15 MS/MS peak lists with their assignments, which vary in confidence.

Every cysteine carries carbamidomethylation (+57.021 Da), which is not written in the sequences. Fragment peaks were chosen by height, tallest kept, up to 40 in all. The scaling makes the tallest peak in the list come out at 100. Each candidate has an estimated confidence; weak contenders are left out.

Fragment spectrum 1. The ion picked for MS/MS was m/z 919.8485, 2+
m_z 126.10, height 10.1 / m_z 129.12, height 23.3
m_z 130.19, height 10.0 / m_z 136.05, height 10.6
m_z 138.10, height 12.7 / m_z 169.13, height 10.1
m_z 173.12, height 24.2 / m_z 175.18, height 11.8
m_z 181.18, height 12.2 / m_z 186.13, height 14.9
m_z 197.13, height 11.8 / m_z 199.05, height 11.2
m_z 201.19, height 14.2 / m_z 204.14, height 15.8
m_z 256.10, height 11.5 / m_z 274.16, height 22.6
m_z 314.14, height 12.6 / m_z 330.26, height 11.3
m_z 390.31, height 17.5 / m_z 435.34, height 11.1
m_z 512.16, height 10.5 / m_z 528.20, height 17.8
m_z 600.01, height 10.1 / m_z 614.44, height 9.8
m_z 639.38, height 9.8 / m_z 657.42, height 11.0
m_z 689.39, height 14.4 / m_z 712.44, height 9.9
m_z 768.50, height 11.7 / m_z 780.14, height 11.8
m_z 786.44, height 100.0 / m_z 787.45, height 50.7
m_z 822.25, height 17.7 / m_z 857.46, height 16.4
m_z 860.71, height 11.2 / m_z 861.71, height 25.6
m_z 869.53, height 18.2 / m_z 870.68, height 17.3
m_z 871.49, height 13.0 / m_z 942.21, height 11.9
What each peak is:
175.18 y1 +R
390.31 y3 +SQ
689.39 y6 +PSD
786.44 y7 +P
614.44 y10++ +PYT(ph)
201.19 b2 +SL
330.26 b3 +E
869.53 y8-H3PO4
435.34 y8-H3PO4++
173.12 a2
136.05 Imm-Y
787.45 y7 13C
Candidate peptides:
* SLEDS(ph)PYT(ph)PPSDSQR (95%)
Elemental formula: C70H109N19O35P2 | Species: Homo sapiens

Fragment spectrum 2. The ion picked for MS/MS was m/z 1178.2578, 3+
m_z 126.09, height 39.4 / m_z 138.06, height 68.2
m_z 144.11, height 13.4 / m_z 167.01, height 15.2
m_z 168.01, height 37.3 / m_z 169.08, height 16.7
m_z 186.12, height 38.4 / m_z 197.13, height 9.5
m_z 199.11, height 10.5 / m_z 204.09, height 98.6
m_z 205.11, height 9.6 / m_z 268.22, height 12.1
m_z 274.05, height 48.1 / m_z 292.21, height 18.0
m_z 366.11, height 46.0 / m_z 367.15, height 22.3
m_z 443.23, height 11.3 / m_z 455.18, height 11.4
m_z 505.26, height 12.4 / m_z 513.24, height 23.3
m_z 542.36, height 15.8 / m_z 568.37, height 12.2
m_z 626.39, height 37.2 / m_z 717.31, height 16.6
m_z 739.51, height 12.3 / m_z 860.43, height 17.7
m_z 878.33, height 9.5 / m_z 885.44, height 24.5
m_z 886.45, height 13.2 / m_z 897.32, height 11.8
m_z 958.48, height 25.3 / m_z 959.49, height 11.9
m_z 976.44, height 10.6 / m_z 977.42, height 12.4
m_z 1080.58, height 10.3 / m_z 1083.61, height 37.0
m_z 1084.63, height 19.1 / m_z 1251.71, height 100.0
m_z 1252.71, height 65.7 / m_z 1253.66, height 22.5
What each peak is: -
Candidate peptides: not identified

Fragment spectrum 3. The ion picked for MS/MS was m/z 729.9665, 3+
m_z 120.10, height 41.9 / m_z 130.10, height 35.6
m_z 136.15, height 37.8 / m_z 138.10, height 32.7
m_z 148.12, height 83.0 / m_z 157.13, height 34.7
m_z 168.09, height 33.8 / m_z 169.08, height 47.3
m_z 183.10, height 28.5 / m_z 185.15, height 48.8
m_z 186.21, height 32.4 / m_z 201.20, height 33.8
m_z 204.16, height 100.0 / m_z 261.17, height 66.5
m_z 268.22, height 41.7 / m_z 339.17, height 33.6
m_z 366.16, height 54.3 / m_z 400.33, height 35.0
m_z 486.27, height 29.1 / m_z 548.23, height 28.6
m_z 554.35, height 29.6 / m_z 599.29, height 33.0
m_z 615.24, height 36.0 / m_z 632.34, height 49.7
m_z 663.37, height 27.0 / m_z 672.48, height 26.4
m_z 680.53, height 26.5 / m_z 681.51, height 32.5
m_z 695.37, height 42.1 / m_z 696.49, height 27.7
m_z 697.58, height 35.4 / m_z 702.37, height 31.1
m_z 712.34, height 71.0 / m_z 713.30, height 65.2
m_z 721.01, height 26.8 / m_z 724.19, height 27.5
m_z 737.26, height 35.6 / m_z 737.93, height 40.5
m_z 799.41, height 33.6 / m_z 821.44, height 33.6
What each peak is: -
Candidate peptides: unassigned

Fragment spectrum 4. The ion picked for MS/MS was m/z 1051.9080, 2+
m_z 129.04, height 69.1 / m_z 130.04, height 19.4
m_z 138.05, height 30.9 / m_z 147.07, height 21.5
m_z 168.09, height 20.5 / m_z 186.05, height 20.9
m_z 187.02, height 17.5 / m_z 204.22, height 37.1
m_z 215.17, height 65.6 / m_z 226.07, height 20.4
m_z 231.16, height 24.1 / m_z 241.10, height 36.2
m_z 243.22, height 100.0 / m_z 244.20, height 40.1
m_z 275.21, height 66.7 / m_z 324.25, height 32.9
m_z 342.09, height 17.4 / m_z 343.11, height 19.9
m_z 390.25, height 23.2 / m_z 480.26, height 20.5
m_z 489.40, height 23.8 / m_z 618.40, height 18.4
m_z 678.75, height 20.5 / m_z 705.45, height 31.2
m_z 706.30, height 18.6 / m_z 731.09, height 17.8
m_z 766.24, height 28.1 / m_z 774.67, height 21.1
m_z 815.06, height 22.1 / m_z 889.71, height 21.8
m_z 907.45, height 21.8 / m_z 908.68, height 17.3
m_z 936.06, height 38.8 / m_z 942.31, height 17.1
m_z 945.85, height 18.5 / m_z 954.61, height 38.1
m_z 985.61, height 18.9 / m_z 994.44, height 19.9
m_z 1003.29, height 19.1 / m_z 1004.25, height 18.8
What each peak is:
147.07 y1 +K
275.21 y2 +K
390.25 y3 +D
489.40 y4 +V
618.40 y5 +E
705.45 y6 +S
907.45 y8 +SD
243.22 b2 +EL
342.09 b3 +V
129.04 y1-H2O
324.25 b3-H2O
215.17 a2
1003.29 parent-H3PO4++
706.30 y6 13C
Candidate peptides:
* ELVS(ph)SSSSGS(ph)DSDSEVDKK (10%)
* ELVSS(ph)SSSGS(ph)DSDSEVDKK (10%)
* ELVSSS(ph)SSGS(ph)DSDSEVDKK (5%)
* ELVSSSS(ph)SGS(ph)DSDSEVDKK (5%)
The site of the modification is ambiguous.

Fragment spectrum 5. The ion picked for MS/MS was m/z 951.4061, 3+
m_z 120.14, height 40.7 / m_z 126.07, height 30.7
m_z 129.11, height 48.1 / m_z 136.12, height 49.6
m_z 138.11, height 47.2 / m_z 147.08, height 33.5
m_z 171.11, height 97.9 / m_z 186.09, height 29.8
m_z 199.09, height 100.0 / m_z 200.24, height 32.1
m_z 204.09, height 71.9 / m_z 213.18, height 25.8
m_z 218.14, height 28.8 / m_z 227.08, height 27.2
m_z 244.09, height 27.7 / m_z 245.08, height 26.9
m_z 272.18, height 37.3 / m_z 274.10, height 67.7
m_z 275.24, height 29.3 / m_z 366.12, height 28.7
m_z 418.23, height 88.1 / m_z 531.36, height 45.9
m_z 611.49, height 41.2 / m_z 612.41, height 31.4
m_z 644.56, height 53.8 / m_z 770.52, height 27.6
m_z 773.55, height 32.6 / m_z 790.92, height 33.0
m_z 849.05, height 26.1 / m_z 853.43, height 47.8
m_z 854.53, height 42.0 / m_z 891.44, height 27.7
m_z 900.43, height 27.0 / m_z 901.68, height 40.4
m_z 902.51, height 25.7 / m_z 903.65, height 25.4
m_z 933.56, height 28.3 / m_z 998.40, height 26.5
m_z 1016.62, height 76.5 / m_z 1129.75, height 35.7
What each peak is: -
Candidate peptides: unassigned

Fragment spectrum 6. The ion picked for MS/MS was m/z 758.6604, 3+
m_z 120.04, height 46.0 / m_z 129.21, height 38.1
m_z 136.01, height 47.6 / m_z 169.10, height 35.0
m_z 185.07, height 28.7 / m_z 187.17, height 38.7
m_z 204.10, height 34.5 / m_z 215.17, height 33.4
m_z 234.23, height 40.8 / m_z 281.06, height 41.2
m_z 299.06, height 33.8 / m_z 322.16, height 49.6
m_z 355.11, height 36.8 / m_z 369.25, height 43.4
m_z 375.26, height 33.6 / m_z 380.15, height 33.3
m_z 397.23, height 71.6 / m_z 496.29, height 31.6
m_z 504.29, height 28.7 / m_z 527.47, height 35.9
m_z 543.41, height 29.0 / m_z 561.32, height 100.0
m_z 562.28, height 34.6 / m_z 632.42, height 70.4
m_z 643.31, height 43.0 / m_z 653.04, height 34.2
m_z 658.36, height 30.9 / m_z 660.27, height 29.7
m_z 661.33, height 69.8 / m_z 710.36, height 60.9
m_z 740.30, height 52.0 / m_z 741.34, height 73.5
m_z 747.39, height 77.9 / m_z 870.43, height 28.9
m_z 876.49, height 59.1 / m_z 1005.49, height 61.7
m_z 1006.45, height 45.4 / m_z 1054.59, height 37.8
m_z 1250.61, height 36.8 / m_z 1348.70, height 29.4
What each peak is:
375.26 y3 +LSR
504.29 y4 +E
561.32 y5 +G
632.42 y6 +A
747.39 y7 +D
876.49 y8 +E
1005.49 y9 +E
710.36 y13++
215.17 b2 +VD
543.41 y5-H2O
658.36 b7-H3PO4
870.43 b9-H3PO4
187.17 a2
562.28 y5 13C
1006.45 y9 13C
Candidate peptides:
* VDDS(ph)TGTVISDVEEDAGELSR (45%)
* VDDST(ph)GTVISDVEEDAGELSR (30%)
* VDDSTGT(ph)VISDVEEDAGELSR (15%)
* VDDSTGTVIS(ph)DVEEDAGELSR (5%)
The site of the modification is ambiguous.
Species: Homo sapiens

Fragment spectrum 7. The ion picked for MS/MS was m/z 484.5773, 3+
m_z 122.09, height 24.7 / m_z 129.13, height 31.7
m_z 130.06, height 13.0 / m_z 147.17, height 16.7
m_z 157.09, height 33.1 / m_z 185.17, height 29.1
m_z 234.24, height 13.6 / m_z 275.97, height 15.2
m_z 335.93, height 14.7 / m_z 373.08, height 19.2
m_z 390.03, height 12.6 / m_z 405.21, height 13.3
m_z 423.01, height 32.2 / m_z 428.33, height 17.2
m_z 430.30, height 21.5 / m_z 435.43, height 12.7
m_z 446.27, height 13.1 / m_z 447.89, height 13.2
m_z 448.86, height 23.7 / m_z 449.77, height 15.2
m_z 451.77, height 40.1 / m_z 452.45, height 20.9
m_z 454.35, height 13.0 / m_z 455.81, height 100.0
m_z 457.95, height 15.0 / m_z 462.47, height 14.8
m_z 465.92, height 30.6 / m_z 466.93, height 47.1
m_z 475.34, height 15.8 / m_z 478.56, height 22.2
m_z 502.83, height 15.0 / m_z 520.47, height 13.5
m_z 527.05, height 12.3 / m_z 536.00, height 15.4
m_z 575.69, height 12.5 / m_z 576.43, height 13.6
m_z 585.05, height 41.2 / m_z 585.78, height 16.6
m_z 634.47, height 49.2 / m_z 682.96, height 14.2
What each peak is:
147.17 y1 +K
234.24 y2 +S
430.30 y4 +PV
520.47 y9++
585.05 y10++ +E
634.47 y11++ +V
682.96 y12++ +P
185.17 b2 +SP
335.93 b6++
428.33 b8++ +GK
129.13 y1-H2O
536.00 y10-H3PO4++
157.09 a2
455.81 y8++ or y12+++
451.77 parent-H3PO4+++
Candidate peptides:
* SPVEEKGKS(ph)PVSK (99%)
Elemental formula: C59H103N16O24P | Species: Homo sapiens

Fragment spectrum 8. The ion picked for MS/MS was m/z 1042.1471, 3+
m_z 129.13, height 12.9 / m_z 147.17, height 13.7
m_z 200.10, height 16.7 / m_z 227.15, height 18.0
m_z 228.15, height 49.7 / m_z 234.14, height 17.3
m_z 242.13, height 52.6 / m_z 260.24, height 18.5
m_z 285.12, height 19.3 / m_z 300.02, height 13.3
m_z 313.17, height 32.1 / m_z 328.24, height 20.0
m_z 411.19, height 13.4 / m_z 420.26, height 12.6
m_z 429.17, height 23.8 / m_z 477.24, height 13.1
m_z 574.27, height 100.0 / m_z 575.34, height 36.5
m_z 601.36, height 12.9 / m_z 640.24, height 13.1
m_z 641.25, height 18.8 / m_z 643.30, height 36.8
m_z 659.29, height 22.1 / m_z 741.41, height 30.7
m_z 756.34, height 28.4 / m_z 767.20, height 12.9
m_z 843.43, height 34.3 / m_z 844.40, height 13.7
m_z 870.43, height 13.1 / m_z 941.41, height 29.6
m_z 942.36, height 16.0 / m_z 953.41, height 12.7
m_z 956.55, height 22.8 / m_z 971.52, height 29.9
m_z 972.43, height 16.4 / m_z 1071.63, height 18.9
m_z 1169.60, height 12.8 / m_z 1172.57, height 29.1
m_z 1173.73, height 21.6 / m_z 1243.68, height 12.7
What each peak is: -
Candidate peptides: not identified

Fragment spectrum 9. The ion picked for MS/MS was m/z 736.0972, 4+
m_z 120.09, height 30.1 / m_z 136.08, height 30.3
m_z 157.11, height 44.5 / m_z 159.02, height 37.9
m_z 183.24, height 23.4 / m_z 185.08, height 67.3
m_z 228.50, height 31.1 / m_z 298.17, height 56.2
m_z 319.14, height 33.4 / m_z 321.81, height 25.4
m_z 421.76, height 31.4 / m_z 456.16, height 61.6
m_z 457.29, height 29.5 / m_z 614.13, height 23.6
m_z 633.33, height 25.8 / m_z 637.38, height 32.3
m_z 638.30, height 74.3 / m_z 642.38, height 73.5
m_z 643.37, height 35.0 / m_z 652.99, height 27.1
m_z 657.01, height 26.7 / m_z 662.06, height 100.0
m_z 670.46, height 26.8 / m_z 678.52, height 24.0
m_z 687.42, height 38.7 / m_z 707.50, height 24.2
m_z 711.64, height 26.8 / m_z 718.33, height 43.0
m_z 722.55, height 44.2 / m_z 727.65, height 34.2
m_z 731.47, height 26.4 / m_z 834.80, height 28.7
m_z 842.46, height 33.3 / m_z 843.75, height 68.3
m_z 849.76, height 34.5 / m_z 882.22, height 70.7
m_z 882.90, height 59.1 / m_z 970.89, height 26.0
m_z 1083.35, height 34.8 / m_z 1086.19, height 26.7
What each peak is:
319.14 y3 +SGR
456.16 y4 +H
642.38 y5 +W
321.81 y5++
842.46 y7 +SL
421.76 y7++
652.99 y11++
970.89 y17++
1083.35 y19++ +PQ
722.55 y19+++
882.22 y23+++
185.08 b2 +SP
298.17 b3 +L
157.11 a2 or y1-H2O
834.80 y14++ or b16-H3PO4++
711.64 parent-H3PO4++++
120.09 Imm-F
159.02 Imm-W
643.37 y5 13C
Candidate peptides:
* SPLPNTS(ph)PQGTNHLIEDFASLWHSGR (85%)
* SPLPNT(ph)SPQGTNHLIEDFASLWHSGR (10%)
The site of the modification is ambiguous.
Elemental formula: C126H190N37O43P | Species: Homo sapiens

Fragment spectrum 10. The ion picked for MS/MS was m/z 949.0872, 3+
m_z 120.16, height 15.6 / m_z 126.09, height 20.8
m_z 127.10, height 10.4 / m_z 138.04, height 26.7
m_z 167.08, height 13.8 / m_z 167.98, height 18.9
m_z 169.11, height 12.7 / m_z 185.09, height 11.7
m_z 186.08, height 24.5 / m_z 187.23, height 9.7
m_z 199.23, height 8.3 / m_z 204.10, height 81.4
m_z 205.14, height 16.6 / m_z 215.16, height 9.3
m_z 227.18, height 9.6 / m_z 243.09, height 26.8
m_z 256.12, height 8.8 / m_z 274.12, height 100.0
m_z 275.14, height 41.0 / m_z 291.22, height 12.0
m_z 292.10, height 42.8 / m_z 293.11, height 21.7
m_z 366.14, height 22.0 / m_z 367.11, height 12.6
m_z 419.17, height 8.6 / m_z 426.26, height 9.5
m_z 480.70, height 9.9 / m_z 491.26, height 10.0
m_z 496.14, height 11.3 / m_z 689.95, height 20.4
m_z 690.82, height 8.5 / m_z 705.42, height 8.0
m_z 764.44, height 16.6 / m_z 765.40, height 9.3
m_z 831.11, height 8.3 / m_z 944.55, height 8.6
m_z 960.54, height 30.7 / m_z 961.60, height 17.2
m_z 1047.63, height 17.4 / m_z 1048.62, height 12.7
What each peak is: -
Candidate peptides: no peptide assigned

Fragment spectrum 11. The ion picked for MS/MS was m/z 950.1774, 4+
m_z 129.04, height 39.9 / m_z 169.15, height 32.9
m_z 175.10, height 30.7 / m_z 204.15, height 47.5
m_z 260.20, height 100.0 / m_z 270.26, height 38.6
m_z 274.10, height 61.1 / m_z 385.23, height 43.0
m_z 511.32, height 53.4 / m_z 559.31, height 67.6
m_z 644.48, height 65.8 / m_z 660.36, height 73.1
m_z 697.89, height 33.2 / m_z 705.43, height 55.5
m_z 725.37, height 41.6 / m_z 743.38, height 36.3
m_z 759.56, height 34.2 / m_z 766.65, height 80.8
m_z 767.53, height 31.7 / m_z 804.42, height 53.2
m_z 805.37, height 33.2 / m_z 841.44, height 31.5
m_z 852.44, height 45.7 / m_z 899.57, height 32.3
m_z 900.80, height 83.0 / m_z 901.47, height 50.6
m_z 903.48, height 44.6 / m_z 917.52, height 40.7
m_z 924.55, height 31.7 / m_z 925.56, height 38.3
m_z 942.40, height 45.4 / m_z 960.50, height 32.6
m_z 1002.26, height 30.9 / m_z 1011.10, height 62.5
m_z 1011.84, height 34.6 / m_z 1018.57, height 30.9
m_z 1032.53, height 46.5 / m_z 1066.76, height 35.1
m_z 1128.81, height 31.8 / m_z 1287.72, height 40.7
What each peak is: -
Candidate peptides: no confident match

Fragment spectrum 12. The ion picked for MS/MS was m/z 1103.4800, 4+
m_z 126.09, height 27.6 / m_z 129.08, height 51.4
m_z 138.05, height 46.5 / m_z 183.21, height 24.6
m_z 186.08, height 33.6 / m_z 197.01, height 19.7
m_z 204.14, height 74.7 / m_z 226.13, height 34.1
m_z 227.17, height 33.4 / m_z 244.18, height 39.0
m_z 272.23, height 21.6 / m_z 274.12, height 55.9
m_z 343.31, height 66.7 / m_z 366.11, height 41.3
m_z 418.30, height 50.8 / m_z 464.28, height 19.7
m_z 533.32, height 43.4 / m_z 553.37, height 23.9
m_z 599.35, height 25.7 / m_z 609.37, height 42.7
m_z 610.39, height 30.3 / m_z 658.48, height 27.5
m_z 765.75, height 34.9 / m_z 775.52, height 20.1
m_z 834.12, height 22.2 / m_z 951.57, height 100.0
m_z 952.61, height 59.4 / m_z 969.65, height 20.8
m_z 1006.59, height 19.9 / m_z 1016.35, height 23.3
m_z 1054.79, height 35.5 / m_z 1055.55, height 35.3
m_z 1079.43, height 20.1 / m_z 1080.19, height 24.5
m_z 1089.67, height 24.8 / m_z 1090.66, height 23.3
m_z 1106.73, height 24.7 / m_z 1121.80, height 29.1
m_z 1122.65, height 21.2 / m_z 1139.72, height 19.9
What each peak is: -
Candidate peptides: unknown

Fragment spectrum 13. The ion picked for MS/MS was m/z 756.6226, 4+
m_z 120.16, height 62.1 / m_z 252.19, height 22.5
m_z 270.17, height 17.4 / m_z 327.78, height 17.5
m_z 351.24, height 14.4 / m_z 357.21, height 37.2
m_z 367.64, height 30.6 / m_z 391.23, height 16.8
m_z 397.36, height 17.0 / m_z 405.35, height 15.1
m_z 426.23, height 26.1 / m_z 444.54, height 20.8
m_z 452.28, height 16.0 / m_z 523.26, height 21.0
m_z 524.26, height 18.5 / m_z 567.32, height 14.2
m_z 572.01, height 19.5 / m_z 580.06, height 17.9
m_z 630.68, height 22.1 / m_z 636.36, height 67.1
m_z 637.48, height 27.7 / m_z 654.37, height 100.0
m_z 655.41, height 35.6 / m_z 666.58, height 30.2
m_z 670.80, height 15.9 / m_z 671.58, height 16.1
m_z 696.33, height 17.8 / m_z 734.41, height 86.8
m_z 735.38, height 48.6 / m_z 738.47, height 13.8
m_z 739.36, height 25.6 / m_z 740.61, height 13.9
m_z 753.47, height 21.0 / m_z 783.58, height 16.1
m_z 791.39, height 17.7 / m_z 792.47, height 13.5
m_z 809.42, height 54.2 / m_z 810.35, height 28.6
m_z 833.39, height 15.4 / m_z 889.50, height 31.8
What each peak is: -
Candidate peptides: unidentified

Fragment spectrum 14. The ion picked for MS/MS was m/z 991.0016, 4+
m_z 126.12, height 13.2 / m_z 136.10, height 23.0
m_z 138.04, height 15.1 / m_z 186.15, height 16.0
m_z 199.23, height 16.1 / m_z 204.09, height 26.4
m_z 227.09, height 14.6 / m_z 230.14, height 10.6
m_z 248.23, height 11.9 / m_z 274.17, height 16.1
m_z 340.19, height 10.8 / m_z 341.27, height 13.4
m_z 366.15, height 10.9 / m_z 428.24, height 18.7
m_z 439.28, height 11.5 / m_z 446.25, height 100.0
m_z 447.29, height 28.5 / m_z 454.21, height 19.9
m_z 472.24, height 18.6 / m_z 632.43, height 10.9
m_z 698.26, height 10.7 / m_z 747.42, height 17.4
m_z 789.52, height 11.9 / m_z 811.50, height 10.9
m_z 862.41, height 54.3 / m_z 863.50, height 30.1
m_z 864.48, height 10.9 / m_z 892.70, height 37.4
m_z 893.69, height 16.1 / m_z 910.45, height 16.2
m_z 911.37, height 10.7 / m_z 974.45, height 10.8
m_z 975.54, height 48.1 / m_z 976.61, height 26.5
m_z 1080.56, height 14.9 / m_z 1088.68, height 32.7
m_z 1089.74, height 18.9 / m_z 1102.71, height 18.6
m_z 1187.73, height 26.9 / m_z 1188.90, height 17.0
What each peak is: -
Candidate peptides: no peptide assigned

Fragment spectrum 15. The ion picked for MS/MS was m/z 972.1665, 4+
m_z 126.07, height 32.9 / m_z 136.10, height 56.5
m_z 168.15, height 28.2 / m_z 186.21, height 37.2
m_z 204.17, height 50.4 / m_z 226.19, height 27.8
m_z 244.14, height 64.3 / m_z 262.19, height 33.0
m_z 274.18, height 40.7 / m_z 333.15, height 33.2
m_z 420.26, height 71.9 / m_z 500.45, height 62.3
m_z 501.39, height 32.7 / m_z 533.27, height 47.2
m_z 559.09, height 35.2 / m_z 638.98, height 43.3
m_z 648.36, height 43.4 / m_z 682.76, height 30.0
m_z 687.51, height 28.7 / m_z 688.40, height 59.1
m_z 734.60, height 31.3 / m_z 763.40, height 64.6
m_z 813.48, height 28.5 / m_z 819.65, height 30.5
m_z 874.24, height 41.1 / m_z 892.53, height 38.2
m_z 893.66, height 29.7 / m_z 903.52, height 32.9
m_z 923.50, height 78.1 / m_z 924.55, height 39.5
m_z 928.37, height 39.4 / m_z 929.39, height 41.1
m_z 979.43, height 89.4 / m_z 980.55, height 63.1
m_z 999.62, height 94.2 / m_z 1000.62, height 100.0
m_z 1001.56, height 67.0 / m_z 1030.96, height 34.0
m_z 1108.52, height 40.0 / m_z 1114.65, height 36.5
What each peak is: -
Candidate peptides: no confident match

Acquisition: In terms of species, the sample is from Homo sapiens. Instrument for these spectra: Orbitrap Fusion Lumos. Fragment tolerance: 0.5 m/z.